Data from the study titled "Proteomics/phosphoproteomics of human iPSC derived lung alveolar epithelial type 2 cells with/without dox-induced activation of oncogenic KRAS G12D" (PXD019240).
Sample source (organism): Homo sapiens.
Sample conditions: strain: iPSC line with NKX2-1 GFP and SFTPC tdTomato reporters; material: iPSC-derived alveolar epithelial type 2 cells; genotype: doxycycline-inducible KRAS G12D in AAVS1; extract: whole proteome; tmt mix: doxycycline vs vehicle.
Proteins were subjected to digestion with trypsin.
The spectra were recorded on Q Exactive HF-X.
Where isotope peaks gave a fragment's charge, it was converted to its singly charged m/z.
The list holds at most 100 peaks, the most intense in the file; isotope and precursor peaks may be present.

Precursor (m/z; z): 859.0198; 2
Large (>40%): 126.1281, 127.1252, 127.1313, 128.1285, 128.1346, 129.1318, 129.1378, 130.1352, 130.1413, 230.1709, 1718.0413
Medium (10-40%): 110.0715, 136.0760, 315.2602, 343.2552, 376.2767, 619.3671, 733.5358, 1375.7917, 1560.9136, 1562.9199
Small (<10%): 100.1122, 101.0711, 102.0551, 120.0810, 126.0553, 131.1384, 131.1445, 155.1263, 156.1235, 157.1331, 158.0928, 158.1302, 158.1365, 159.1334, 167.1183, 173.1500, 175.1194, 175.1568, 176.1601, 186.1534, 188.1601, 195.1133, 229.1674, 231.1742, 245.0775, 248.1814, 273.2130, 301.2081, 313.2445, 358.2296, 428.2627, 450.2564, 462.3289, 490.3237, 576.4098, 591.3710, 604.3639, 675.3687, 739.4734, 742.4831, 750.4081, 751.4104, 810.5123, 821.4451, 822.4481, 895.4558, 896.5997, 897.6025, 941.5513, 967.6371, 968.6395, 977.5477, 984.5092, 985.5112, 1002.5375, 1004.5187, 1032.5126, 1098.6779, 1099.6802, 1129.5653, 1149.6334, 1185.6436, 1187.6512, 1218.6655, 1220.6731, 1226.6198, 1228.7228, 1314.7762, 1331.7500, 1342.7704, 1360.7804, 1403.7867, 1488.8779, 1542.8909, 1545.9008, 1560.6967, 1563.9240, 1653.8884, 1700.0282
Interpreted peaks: 376.28: y1, 733.54: y2, 896.60: y3, 967.64: y4, 1098.68: y5, 343.26: b1, 490.32: b2, 619.37: b3, 750.41: b4, 821.45: b5, 984.51: b6, 315.26: a1, 462.33: a2, 591.37: a3, 102.06: imm(E), 120.08: imm(F), 136.08: imm(Y), 230.17: tag ion, 126.13: tag reporter, 127.13: tag reporter, 127.13: tag reporter, 128.13: tag reporter, 128.13: tag reporter, 129.13: tag reporter, 129.14: tag reporter, 130.14: tag reporter, 130.14: tag reporter, 131.14: tag reporter, 131.14: tag reporter, 231.17: tag ion isotope
Candidates, best first: {"(+229.16)-LFEMAYK(+229.16)K(+229.16)": "99%"}
Modifications: a TMT 6/10/11-plex tag on the N-terminus, a TMT 6/10/11-plex tag on K7 and a TMT 6/10/11-plex tag on K8 | Molecular formula: C73[13C]12H136N13[15N]3O18S | Intensity explained: 67% | Bonds covered: 7 of 7 | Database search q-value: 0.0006 | From protein: Stress-70 protein, mitochondrial (HSPA9, P38646) | Protein positions: 647-654